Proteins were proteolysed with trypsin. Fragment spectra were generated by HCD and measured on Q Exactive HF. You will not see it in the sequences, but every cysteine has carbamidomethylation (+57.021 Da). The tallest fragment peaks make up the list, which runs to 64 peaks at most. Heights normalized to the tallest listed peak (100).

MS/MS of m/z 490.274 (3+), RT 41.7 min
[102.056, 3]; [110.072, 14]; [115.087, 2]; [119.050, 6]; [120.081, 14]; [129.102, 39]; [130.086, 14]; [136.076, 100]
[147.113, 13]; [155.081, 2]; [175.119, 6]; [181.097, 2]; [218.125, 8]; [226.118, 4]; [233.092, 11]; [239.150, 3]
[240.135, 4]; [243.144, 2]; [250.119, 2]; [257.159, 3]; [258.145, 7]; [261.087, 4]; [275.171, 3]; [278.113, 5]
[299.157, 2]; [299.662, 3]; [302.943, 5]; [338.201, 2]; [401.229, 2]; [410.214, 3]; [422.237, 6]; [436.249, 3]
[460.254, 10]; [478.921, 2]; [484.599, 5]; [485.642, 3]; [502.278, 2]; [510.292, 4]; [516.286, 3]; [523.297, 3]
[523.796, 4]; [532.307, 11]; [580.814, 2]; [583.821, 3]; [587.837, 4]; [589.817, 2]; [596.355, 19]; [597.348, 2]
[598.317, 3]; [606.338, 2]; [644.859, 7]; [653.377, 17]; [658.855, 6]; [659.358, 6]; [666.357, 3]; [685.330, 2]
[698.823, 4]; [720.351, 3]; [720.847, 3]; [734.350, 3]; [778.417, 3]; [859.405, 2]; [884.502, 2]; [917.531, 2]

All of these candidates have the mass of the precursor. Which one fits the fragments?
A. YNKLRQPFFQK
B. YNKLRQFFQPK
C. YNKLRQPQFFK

A

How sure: 99%
Peak labels: Imm-F (120.08), y1-H2O (129.10), y1-NH3 (130.09), Imm-Y (136.08), y1 (147.11), int. QP (226.12), int. NK (243.14), a2 (250.12), y2-H2O (257.16), y2-NH3 (258.15), b2-NH3 (261.09), y2 (275.17), b2 (278.11), b5++ (338.20), y3 (422.24), precursor-NH3+++ (484.60), y8-NH3++ (523.80), y8++ (532.31), y9-NH3++ (587.84), y9++ (596.36), y10-NH3++ (644.86), y10++ (653.38), y5 (666.36)